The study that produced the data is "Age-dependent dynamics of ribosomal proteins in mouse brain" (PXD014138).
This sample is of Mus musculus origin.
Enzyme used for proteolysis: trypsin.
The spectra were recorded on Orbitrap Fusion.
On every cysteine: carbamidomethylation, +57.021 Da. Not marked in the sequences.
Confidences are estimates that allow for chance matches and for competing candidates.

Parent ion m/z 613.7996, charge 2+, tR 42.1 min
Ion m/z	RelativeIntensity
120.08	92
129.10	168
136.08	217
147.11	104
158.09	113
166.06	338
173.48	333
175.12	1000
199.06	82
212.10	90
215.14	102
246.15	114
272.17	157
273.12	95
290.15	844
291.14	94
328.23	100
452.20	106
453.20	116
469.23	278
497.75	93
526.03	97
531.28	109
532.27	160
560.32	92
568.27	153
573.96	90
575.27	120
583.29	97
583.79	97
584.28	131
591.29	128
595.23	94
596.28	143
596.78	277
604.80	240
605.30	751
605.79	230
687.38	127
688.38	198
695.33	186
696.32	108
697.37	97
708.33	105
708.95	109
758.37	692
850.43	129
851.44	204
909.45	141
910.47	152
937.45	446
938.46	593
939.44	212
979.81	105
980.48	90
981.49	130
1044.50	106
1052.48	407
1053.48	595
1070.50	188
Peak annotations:
| m/z | ion |
|---|---|
| 120.08 | imm(F) |
| 158.09 | y1-NH3 |
| 166.06 | b1 |
| 175.12 | y1 |
| 273.12 | y2-NH3 |
| 290.15 | y2 |
| 452.20 | b3-NH3 |
| 469.23 | b3 |
| 531.28 | y8^2+ |
| 532.27 | y4 |
| 604.80 | precursor-H2O^2+ |
| 605.30 | precursor-NH3^2+ |
| 695.33 | b5 |
| 758.37 | y6 |
| 909.45 | a7 |
| 937.45 | b7 |
| 1044.50 | y8-NH3 |
| 1052.48 | b8 |
Proposed peptide: [+27.9949]-HFRPELEDR
Confidence: 0.90
Elemental formula: C53H79N17O17
Calculated mass: 1225.5840 Da
Intensity explained: 48%
Protein: NADH dehydrogenase [ubiquinone] flavoprotein 1, mitochondrial (Ndufv1, Q91YT0)
Protein positions: 441-449
Precursor neutral mass: 1225.585 Da
Order not shown by the fragments: F2-R3, P4-E5, L6-E7